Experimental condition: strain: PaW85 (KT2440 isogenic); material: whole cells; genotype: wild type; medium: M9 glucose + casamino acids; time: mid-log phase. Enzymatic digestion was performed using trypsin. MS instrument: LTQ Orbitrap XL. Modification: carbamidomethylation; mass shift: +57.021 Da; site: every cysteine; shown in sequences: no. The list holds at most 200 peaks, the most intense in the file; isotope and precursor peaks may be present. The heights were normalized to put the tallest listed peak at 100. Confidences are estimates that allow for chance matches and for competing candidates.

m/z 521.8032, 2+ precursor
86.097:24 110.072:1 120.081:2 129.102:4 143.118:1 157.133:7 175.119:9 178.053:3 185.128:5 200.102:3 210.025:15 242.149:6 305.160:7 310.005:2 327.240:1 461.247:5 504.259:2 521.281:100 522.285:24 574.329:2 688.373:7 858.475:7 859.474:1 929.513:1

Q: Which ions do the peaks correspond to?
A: 175.119 y1, 461.247 y4, 574.329 y5, 688.373 y6, 858.475 y8, 929.513 y9, 185.128 b2, 242.149 b3, 157.133 a2, 200.102 internal QA, 86.097 immonium L/I, 859.474 y8 iso1

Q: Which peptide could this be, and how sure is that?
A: LAGLNLSQAR - confident, 99%

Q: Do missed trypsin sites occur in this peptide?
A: No missed sites.

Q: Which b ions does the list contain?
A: b2 and b3.

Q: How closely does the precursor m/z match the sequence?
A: The theoretical m/z is 521.8038, which gives an error of -1.2 ppm.

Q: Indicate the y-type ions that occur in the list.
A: y1, y4, y5, y6, y8 and y9.